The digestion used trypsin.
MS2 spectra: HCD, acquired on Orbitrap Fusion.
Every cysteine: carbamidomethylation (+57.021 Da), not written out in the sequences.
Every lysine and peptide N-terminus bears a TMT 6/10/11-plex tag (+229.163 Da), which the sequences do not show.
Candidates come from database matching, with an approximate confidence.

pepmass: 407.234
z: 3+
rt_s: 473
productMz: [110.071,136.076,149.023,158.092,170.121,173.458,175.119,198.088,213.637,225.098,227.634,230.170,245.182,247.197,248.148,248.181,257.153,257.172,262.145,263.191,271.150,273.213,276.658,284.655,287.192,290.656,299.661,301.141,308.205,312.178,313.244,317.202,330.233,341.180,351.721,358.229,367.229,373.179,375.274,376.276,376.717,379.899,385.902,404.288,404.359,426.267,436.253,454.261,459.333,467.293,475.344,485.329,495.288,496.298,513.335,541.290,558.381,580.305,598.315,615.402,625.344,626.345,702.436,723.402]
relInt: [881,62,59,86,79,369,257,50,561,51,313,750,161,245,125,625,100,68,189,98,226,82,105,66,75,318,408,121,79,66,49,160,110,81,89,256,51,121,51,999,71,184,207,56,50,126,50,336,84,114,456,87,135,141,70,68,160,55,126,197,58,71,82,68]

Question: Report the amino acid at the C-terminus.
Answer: Lysine, written K.

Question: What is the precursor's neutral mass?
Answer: From (m/z − 1.00728) × 3 we get 1218.680 Da.

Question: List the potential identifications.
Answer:
  SHSGM(ox)VK (prob. 0.99)

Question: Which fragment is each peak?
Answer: 376.28 -> y1; 475.34 -> y2; 317.20 -> b1; 454.26 -> b2; 227.63 -> b2²⁺; 541.29 -> b3; 271.15 -> b3²⁺; 598.32 -> b4; 299.66 -> b4²⁺; 373.18 -> b5²⁺; 558.38 -> y3-CH4SO; 615.40 -> y4-CH4SO; 702.44 -> y5-CH4SO; 436.25 -> b2-H2O; 262.15 -> b3-H2O²⁺; 580.31 -> b4-H2O; 290.66 -> b4-H2O²⁺; 426.27 -> a2; 385.90 -> parent-CH4SO³⁺; 225.10 -> int. HS; 110.07 -> imm(H); 230.17 -> intact tag

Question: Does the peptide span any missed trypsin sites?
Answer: Zero.

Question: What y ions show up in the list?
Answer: y1 and y2.

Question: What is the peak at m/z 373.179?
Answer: m/z 373.179 is identified as b5²⁺, representing the first 5 residues (SHSGM), charge 2+.

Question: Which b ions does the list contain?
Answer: b1, b2, b3, b4 and b5.